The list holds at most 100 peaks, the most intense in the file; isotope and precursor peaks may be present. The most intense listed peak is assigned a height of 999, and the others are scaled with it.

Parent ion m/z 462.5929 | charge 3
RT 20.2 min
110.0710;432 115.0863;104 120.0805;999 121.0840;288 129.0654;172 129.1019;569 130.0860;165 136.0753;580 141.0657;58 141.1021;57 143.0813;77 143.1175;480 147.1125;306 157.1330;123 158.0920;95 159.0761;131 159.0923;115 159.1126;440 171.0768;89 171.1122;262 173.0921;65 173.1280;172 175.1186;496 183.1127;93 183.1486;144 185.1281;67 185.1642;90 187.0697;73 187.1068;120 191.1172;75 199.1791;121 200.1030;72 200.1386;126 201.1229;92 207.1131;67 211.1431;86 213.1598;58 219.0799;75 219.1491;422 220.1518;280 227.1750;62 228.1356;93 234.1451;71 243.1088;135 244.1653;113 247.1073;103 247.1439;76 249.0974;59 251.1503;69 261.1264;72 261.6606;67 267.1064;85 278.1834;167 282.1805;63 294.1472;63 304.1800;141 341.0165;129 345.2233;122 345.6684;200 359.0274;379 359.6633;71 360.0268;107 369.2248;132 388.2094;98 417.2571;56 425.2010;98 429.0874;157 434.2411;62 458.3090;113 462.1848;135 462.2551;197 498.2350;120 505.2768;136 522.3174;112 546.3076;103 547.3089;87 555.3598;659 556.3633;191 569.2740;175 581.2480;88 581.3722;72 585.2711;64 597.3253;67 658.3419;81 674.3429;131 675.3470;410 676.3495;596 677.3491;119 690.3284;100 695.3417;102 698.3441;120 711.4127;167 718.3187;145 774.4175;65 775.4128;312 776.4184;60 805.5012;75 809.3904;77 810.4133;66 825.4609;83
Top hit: SVEHQHLPLAVR - 0.99
Modifications: none
Formula: C61H100N20O17
Error: -0.5 ppm
Share of listed intensity explained: 20%
Cleavages seen: 7 of 11
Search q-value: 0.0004
Precursor neutral mass: 1384.757 Da
Order not fixed by the main ion series: S1-V2, E3-Q5, A10-V11
Assigned peaks: 175.1186 y1; 345.2233 y3; 458.3090 y4; 555.3598 y5; 278.1834 y5++; 805.5012 y7; 187.1068 b2; 718.3187 b6; 359.6633 b6++; 158.0920 y1-NH3; 597.3253 b11-H2O++; 159.1126 a2; 690.3284 a6; 110.0710 immonium H; 556.3633 y5 M+1

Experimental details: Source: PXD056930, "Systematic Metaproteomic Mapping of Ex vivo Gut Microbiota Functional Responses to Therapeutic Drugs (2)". Recorded for this sample: organism: human gut metagenome; material: feces (ex vivo cultured gut microbiota). Digest: trypsin. Fragmentation by HCD; spectra measured on Orbitrap Exploris 480.